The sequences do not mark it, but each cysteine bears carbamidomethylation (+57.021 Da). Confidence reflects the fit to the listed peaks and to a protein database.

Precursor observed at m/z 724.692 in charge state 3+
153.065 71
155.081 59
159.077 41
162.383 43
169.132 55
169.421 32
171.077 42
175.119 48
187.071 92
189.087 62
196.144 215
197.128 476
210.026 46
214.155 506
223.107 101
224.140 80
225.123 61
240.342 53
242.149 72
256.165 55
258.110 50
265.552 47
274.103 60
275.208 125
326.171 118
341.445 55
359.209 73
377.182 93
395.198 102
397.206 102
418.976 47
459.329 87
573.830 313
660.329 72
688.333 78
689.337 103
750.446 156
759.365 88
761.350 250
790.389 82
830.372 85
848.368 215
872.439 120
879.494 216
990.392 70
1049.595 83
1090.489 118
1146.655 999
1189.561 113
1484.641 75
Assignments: y2 = 275.208; y4 = 459.329; y6 = 750.446; y7 = 879.494; y9 = 1049.595; y10 = 1146.655; y10²⁺ = 573.830; y14²⁺ = 790.389; b2 = 242.149; b2-H2O = 224.140; b2-NH3 = 225.123; b3-NH3 = 326.171; b7-H2O = 761.350; b8-H2O = 848.368; a2 = 214.155; internal-PG = 155.081; internal-GE-CO = 159.077; internal-TS-H2O = 171.077; internal-GE = 187.071; internal-TS = 189.087; internal-EQ = 258.110; internal-GES = 274.103; internal-PGLE = 397.206
Candidate sequences: {"QITSYGESCPGLEQYAIKK": 0.90}
Elemental formula: C95H150N24O32S | Monoisotopic mass: 2171.0569 Da | Share of listed intensity explained: 60% | Cleavages seen: 8 of 18 | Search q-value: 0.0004 | Neutral mass: 2171.054 Da | Order taken from the database: Q1-I2, T3-Y5, G6-C9, G11-L12, Q14-Y15, A16-I17
Further peaks fit a co-eluting peptide: MKVELCSFSGYK (2+, m/z 724.85): b3 = 359.209; y6 = 688.333; y9 = 1090.489; y10 = 1189.561

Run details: Species sampled: Salmo salar. The enzyme used for digestion was trypsin. The instrument in this experiment was Q Exactive; ions were fragmented by HCD.